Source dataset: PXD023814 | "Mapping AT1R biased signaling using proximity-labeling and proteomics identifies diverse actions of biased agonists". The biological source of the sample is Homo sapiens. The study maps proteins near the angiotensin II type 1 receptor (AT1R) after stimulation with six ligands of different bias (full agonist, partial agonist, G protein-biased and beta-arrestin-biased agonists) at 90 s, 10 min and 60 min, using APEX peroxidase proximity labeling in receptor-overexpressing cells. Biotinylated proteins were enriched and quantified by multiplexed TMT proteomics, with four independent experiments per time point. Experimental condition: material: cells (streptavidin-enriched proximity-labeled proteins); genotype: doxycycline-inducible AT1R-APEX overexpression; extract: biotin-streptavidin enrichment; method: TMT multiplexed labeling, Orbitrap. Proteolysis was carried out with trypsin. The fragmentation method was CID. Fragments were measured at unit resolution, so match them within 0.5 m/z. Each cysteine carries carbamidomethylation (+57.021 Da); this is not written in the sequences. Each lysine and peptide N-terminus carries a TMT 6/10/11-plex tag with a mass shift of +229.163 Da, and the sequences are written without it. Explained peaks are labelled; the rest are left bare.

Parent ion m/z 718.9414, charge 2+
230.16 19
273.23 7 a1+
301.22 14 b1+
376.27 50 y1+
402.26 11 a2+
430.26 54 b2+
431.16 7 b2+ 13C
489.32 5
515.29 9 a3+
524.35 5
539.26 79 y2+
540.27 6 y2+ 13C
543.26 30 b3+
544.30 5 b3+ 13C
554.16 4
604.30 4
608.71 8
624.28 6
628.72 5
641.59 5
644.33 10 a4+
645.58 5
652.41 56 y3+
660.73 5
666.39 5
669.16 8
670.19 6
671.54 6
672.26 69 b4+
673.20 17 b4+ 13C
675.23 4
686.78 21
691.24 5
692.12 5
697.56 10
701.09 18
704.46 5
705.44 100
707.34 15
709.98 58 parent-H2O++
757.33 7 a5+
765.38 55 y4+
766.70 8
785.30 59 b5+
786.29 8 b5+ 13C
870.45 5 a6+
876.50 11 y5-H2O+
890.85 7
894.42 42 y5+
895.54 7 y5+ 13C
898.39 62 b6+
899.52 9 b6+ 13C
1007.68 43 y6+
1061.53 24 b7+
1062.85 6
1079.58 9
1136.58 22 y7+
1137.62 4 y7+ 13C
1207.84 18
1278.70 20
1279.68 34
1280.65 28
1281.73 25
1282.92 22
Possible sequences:
#1 AEIELLYK (almost certain)
PTMs: only the fixed ones
Calculated monoisotopic mass: 1435.8692 Da
Share of listed intensity explained: 65%
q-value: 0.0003
Organism: Homo sapiens
Neutral mass: 1435.868 Da